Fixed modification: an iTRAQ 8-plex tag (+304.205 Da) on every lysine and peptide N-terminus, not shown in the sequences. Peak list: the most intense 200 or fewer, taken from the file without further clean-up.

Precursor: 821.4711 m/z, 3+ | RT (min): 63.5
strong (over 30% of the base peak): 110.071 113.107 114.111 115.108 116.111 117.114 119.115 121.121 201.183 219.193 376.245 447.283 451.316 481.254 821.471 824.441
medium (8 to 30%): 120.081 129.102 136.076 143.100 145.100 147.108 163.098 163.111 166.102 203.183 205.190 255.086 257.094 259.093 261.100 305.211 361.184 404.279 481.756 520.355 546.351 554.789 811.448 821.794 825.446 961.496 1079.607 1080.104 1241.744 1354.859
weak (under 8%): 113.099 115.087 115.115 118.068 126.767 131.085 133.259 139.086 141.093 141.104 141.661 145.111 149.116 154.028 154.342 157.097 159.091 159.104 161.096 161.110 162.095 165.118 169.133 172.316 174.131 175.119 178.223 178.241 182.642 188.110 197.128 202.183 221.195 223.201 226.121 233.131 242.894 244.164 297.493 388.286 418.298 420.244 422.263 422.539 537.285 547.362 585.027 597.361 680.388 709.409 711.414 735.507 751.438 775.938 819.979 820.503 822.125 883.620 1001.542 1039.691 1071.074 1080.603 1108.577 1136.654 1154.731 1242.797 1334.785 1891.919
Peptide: AAVYN(+0.98)HFISDGVKK
Confidence: 0.99
Error: -7.4 ppm; Explained intensity: 56%; Cleavages seen: 12 of 13; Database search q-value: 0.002; Protein: Complement C3 (C3, Q2UVX4); Location: 913-926; Protein's organism: Bos taurus
Fragment matches:
- imm H, 110.071
- reporter, 113.107
- reporter, 114.111
- reporter, 115.108
- reporter, 115.115
- reporter, 116.111
- reporter, 117.114
- reporter, 119.115
- reporter, 121.121
- imm Y, 136.076
- cleaved tag, 305.211
- b1, 376.245
- b2, 447.283
- y1, 451.316
- b6++, 481.254
- b6++ 13C, 481.756
- y4++, 520.355
- b3, 546.351
- b7++, 554.789
- b4, 709.409
- precursor+++, 821.471
- b5, 824.441
- b5 13C, 825.446
- y2, 883.620
- b6, 961.496
- y4, 1039.691
- b7, 1108.577
- y5, 1154.731
- y6, 1241.744
- y7, 1354.859

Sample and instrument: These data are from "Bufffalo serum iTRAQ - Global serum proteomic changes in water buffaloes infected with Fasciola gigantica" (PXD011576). Sample organism: Bos taurus. Experimental condition: material: serum; extract: abundant protein depletion (ProteoMiner), tryptic peptides. The enzyme used for digestion was trypsin. Fragmentation was carried out by HCD, with LTQ Orbitrap as the instrument.